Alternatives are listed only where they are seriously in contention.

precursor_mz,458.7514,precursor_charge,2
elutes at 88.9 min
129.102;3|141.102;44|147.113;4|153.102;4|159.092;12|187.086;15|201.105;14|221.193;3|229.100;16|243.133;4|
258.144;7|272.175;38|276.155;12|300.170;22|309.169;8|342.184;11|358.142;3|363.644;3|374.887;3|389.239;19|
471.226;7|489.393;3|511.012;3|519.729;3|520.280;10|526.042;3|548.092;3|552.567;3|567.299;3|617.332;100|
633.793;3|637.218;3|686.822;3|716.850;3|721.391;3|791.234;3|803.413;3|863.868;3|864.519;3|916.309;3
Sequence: LWPMLEK (prob. 0.99)
Modified residues: none
Formula: C44H69N9O10S
Monoisotopic mass: 915.4888 Da
Matched intensity: 70%
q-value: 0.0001
Taxon: Chlamydomonas reinhardtii
Measured neutral mass: 915.488 Da
Residues whose order the peaks leave open: none
Peak assignments: 129.102: y(1)-H2O, 147.113: y(1), 159.092: immonium W, 201.105: internal PM-CO, 229.100: internal PM, 243.133: internal LE, 258.144: y(2)-H2O, 272.175: a(2), 276.155: y(2), 300.170: b(2), 309.169: y(5)++, 342.184: internal PML, 389.239: y(3), 471.226: internal PMLE, 520.280: y(4), 617.332: y(5), 803.413: y(6)

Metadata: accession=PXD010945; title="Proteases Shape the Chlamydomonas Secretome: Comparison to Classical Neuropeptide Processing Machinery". Source species: Chlamydomonas reinhardtii. Sample conditions: material: soluble secretome of mating gametes; extract: SDS-PAGE gel slice, tryptic digest. The digest was prepared with trypsin. Spectrometer: Orbitrap Fusion.